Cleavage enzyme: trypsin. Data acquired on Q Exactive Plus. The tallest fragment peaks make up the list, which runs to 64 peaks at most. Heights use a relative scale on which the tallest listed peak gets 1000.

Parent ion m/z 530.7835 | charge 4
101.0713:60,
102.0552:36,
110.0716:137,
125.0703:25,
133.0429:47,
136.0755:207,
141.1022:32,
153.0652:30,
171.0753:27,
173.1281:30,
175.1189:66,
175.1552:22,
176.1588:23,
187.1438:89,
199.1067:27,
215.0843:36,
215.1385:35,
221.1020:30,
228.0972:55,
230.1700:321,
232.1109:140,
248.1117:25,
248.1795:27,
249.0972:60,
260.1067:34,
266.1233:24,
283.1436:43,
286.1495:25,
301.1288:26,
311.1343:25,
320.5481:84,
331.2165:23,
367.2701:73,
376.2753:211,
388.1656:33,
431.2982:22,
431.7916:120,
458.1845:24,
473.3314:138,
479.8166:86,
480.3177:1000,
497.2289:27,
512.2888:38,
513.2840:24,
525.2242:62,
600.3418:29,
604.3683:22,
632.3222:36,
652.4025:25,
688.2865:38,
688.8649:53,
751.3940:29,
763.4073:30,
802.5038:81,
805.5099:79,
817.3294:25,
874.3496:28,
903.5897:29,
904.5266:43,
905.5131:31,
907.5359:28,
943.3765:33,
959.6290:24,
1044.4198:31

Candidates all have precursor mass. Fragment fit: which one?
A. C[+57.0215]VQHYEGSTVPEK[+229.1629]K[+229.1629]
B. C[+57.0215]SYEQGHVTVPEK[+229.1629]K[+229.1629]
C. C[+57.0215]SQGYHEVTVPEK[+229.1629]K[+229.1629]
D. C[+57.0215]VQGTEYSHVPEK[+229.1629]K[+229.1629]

A, i.e. C[+57.0215]VQHYEGSTVPEK[+229.1629]K[+229.1629].

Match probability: 99%
Peak annotations: 101.0713: Q immonium, 102.0552: E immonium, 110.0716: H immonium, 133.0429: a1, 136.0755: Y immonium, 230.1700: cleaved tag, 232.1109: a2, 260.1067: b2, 266.1233: int QH, 301.1288: int HY, 320.5481: y4^3, 367.2701: y2^2, 376.2753: y1, 388.1656: b3, 431.7916: y3^2, 480.3177: y4^2, 497.2289: a4, 525.2242: b4, 652.4025: y8^2, 688.2865: b5, 817.3294: b6, 874.3496: b7, 943.3765: b8-H2O, 959.6290: y4, 1044.4198: b9-H2O